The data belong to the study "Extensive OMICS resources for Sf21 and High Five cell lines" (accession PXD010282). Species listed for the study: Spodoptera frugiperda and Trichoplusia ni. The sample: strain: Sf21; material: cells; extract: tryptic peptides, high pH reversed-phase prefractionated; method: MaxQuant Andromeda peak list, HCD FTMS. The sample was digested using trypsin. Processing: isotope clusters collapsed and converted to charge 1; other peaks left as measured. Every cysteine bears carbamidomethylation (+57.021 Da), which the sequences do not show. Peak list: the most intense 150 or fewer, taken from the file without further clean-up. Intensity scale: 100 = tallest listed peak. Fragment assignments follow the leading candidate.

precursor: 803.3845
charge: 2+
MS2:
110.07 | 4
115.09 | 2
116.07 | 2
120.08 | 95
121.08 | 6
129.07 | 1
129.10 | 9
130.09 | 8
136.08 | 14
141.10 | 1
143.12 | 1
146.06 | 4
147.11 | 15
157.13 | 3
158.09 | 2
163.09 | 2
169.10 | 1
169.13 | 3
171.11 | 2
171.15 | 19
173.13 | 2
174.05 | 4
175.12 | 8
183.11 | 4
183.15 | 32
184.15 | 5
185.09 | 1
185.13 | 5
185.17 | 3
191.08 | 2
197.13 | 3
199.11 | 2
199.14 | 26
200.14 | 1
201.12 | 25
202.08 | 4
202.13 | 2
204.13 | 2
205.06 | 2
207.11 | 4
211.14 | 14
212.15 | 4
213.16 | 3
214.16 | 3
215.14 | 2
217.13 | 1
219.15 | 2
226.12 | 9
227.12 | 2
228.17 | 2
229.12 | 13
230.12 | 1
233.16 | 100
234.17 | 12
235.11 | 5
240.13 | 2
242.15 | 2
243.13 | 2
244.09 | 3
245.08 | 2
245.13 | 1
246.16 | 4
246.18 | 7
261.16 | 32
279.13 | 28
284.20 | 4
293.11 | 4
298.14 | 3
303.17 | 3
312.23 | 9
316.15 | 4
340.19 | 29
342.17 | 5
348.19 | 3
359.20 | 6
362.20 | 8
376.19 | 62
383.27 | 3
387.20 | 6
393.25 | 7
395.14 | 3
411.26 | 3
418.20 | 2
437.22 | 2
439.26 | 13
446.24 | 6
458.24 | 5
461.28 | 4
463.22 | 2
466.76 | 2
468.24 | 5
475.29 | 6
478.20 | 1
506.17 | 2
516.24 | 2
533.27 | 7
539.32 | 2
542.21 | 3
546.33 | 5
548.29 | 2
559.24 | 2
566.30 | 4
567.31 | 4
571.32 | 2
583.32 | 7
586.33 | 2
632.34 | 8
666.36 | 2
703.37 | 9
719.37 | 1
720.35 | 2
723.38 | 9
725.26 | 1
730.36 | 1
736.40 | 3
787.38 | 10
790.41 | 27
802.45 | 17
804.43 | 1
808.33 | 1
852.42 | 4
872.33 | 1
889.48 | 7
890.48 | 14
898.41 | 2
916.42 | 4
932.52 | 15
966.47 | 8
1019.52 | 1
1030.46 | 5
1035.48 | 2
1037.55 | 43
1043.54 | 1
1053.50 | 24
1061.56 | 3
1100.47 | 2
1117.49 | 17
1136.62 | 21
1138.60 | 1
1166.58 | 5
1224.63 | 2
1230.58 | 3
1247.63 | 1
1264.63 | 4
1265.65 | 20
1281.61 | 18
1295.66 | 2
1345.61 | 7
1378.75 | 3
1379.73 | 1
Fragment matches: 147.11 y1 +K, 246.18 y2 +V, 393.25 y3 +F, 583.32 y4 +W[Trp->Kynurenin], 730.36 y5 +M[Oxidation], 787.38 y6 +G, 916.42 y7 +E, 1030.46 y8 +N, 1117.49 y9 +S, 1230.58 y10 +I, 1345.61 y11 +D, 261.16 b2 +FI, 376.19 b3 +D, 129.10 y1-H2O, 130.09 y1-NH3, 228.17 y2-H2O, 566.30 y4-NH3, 666.36 y5-CH4SO, 723.38 y6-CH4SO, 852.42 y7-CH4SO, 898.41 y7-H2O, 966.47 y8-CH4SO, 1053.50 y9-CH4SO, 1100.47 y9-NH3, 1166.58 y10-CH4SO, 1281.61 y11-CH4SO, 233.16 a2, 348.19 a3, 298.14 int. DIS-H2O, 316.15 int. DIS, 395.14 int. GM[Oxidation]W[Trp->Kynurenin], 437.22 int. W[Trp->Kynurenin]FV, 542.21 int. GM[Oxidation]W[Trp->Kynurenin]F, 120.08 imm(F), 121.08 imm(F) iso1, 234.17 a2 iso1
Top hit: FIDISNEGM[Oxidation]W[Trp->Kynurenin]FVK
Confidence: fairly confident
Other possibilities: n/a
Modifications: oxidation on M9 and oxidation to kynurenine on W10
Monoisotopic mass: 1604.7545 Da
Precursor error: -0.0 ppm
Intensity explained: 43%
Backbone bonds with an ion: 11 of 12
Precursor neutral mass: 1604.754 Da
Stretches of unproven order: F1-I2